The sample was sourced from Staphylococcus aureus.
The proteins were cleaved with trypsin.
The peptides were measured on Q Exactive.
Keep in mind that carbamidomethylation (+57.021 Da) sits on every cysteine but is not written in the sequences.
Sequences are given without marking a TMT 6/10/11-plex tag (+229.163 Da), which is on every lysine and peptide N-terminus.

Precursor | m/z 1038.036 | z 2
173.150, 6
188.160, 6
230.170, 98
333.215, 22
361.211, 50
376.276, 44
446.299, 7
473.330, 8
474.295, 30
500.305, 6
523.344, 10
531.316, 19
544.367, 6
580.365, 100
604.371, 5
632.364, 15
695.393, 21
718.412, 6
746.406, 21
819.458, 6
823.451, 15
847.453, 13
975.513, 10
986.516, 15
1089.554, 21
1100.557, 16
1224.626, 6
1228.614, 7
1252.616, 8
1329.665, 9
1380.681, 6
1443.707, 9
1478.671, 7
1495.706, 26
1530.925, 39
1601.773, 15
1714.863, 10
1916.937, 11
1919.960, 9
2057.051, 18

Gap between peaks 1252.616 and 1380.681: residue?
They sit 128.065 apart, and that matches glutamine (Q) (residue mass 128.059).

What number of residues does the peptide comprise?
The peptide has 14 residues.

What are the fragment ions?
cleaved tag = 230.17, a1 = 333.22, b1 = 361.21, y1 = 376.28, a2 = 446.30, b2 = 474.30, y2 = 523.34, b3 = 531.32, y3 = 580.37, a4 = 604.37, b4 = 632.36, y4 = 695.39, a5 = 718.41, b5 = 746.41, a6 = 819.46, y5 = 823.45, b6 = 847.45, b7 = 975.51, y6 = 986.52, b8 = 1089.55, y7 = 1100.56, a9 = 1224.63, y8 = 1228.61, b9 = 1252.62, y9 = 1329.67, b10 = 1380.68, y10 = 1443.71, b11-NH3 = 1478.67, b11 = 1495.71, y12 = 1601.77, y13 = 1714.86

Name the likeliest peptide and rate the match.
MLGTNTQNYQDGFK 0.99